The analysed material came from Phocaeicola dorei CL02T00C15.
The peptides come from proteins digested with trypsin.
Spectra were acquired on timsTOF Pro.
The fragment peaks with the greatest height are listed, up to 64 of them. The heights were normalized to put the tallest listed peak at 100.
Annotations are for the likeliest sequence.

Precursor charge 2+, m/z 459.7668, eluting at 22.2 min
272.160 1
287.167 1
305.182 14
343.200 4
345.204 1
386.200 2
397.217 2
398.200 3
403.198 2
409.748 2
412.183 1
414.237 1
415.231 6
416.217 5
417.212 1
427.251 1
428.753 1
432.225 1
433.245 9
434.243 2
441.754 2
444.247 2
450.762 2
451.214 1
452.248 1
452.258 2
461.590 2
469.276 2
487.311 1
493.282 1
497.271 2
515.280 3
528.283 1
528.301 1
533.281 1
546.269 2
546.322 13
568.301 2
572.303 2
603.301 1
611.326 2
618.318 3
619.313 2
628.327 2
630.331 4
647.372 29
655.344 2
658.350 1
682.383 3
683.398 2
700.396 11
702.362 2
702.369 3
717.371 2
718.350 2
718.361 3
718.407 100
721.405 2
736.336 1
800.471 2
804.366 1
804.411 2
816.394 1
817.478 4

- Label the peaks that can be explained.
  * 272.160 = b3
* 305.182 = y3
* 343.200 = int. TLQ
* 414.237 = int. ATLQ
* 415.231 = y4-H2O
* 416.217 = y4-NH3
* 444.247 = int. TLQT
* 450.762 = precursor-H2O^2+
* 546.322 = y5
* 647.372 = y6
* 700.396 = y7-H2O
* 718.407 = y7
* 817.478 = y8

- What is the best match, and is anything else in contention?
  TVATLQTGK (99%)

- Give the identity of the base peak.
  The ion observed at m/z 718.407 is y7. It represents the last 7 residues (ATLQTGK), charge 1+.